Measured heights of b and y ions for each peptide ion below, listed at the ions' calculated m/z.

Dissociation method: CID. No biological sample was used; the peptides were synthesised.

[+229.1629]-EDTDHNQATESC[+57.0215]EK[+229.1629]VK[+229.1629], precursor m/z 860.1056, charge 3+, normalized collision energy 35
359.2128 50 b1
376.2757 160 y1
414.1903 50 b5(2+)
416.8047 100 y3(2+)
471.2117 50 b6(2+)
474.2397 280 b2
475.3441 110 y2
481.3260 30 y4(2+)
535.2410 90 b7(2+)
561.3413 40 y5(2+)
570.7596 60 b8(2+)
575.2874 40 b3
604.8573 220 y6(2+)
669.3786 70 y7(2+)
685.8047 80 b10(2+)
690.3144 719 b4
719.9024 110 y8(2+)
729.3207 20 b11(2+)
755.4210 140 y9(2+)
809.3361 50 b12(2+)
819.4503 120 y10(2+)
827.3733 160 b5
832.6021 120 y3
873.8574 20 b13(2+)
876.4717 170 y11(2+)
941.4162 60 b6
945.0012 999 y12(2+)
961.6447 60 y4
1002.5146 60 y13(2+)
1053.0385 440 y14(2+)
1069.4747 50 b7
1102.0205 120 b15(2+)
1110.5520 100 y15(2+)
1121.6753 50 y5
1140.5118 40 b8
1208.7073 130 y6
1337.7499 40 y7
1370.6022 70 b10
1438.7976 60 y8
1457.6342 10 b11
1509.8347 20 y9
1637.8933 10 y10
1746.7074 20 b13

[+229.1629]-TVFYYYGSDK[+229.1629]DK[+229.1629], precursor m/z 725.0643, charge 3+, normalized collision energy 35
331.2179 130 b1
376.2757 669 y1
424.7839 999 y3(2+)
430.2863 160 b2
482.2974 40 y4(2+)
491.3027 80 y2
525.8134 80 y5(2+)
554.3242 170 y6(2+)
577.3547 180 b3
635.8558 190 y7(2+)
717.3875 130 y8(2+)
740.4180 170 b4
798.9191 200 y9(2+)
841.9451 80 b10(2+)
848.5605 60 y3
872.4534 300 y10(2+)
899.4586 759 b11(2+)
903.4814 180 b5
921.9875 20 y11(2+)
963.5875 50 y4
1050.6195 20 y5
1066.5447 90 b6
1107.6410 90 y6
1123.5662 30 b7
1210.5981 30 b8
1270.7043 40 y7
1325.6251 300 b9
1433.7677 10 y8

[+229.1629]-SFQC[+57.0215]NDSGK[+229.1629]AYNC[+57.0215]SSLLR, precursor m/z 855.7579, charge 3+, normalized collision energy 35
288.2030 10 y2
317.2022 40 b1
401.2871 10 y3
464.2707 50 b2
488.3191 20 y4
575.3511 40 y5
592.3292 90 b3
720.8951 50 y10(2+)
735.3818 60 y6
741.8742 160 b9(2+)
749.4059 90 y11(2+)
752.3599 50 b4
777.3928 140 b10(2+)
792.9219 999 y12(2+)
849.4247 20 y7
858.9244 30 b11(2+)
866.4028 50 b5
907.4568 80 y14(2+)
915.9459 70 b12(2+)
981.4297 759 b6
987.4722 140 y15(2+)
995.9612 40 b13(2+)
1012.4880 120 y8
1039.4772 80 b14(2+)
1051.5015 80 y16(2+)
1068.4618 70 b7
1082.9933 70 b15(2+)
1083.5251 210 y9
1125.4833 220 b8
1139.5353 150 b16(2+)
1196.0773 260 b17(2+)
1497.8046 10 y11
1553.7782 20 b10
1584.8365 30 y12

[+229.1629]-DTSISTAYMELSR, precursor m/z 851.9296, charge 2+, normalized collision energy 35
345.1971 333 b1
375.2350 222 y3
399.6944 111 y6(2+)
446.2448 166 b2
504.2776 111 y4
529.2527 111 y9(2+)
533.2769 389 b3
585.7948 55 y10(2+)
629.3108 111 y11(2+)
635.3181 166 y5
646.3609 444 b4
733.3929 222 b5
798.3815 278 y6
834.4406 389 b6
869.4186 222 y7
905.4777 500 b7
970.4662 278 y8
1057.4983 721 y9
1068.5410 333 b8
1170.5823 333 y10
1199.5815 166 b9
1257.6144 389 y11
1328.6241 500 b10
1358.6620 999 y12
1441.7083 111 b11
1528.7402 222 b12

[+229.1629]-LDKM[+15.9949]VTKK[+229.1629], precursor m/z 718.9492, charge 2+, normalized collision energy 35
343.2543 55 b1
367.2094 22 b4(2+)
376.2757 878 y1
416.7436 55 b5(2+)
458.2812 44 b2
467.2675 22 b6(2+)
490.3122 143 y6(2+)
504.3707 132 y2
531.3149 99 b7(2+)
586.3762 110 b3
605.4184 670 y3
704.4868 999 y4
733.4116 176 b4
832.4800 571 b5
851.5222 209 y5
933.5276 55 b6
979.6171 11 y6
1061.6227 263 b7
1094.6440 55 y7

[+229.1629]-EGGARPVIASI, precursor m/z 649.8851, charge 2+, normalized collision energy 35
219.1339 110 y2
290.1711 30 y3
350.7006 260 b5(2+)
359.2128 350 b1
399.2270 50 b6(2+)
403.2551 20 y4
413.7609 20 y8(2+)
416.2343 90 b2
442.2716 20 y9(2+)
448.7612 330 b7(2+)
470.7823 30 y10(2+)
473.2557 120 b3
502.3235 30 y5
505.3032 450 b8(2+)
540.8218 849 b9(2+)
544.2928 270 b4
584.3378 999 b10(2+)
599.3763 460 y6
700.3940 390 b5
755.4774 70 y7
797.4467 20 b6
826.5145 60 y8
883.5359 120 y9
896.5151 140 b7
940.5574 839 y10
1009.5992 160 b8
1080.6364 160 b9
1167.6683 30 b10

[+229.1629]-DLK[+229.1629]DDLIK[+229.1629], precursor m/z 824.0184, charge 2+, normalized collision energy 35
345.1971 40 b1
376.2757 190 y1
458.2812 20 b2
465.7867 40 b4(2+)
489.3598 60 y2
523.3001 100 b5(2+)
579.8422 30 b6(2+)
595.3815 30 y6(2+)
602.4438 480 y3
636.3842 50 b7(2+)
651.9235 999 y7(2+)
717.4708 320 y4
832.4977 50 y5
930.5660 320 b4
1045.5930 460 b5
1158.6770 60 b6
1189.7556 30 y6
1271.7611 140 b7
1302.8397 50 y7

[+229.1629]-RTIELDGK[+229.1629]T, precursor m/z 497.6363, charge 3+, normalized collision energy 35
193.6393 20 b1(2+)
244.1631 30 b2(2+)
300.7052 30 b3(2+)
365.2265 350 b4(2+)
386.2713 40 b1
421.7685 100 b5(2+)
446.2529 20 y6(2+)
477.3234 380 y2
479.2820 999 b6(2+)
487.3190 40 b2
534.3448 619 y3
600.4031 20 b3
649.3718 190 y4
686.4216 40 b8(2+)
729.4457 30 b4
762.4559 110 y5
842.5297 10 b5
891.4985 10 y6
957.5566 50 b6
1004.5825 20 y7

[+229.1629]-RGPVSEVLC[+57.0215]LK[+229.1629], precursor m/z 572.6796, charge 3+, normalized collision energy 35
320.2106 20 b4(2+)
325.1989 70 y3(2+)
363.7266 50 b5(2+)
376.2757 599 y1
381.7409 30 y4(2+)
386.2713 30 b1
428.2479 859 b6(2+)
443.2928 10 b2
477.7821 999 b7(2+)
489.3598 679 y2
534.3242 899 b8(2+)
540.3455 20 b3
614.3395 599 b9(2+)
637.3730 10 y9(2+)
639.4139 30 b4
649.3904 949 y3
670.8815 200 b10(2+)
726.4460 20 b5
762.4745 430 y4
855.4886 180 b6
861.5429 110 y5
954.5570 210 b7
990.5855 20 y6
1067.6411 100 b8
1077.6176 20 y7
1227.6718 10 b9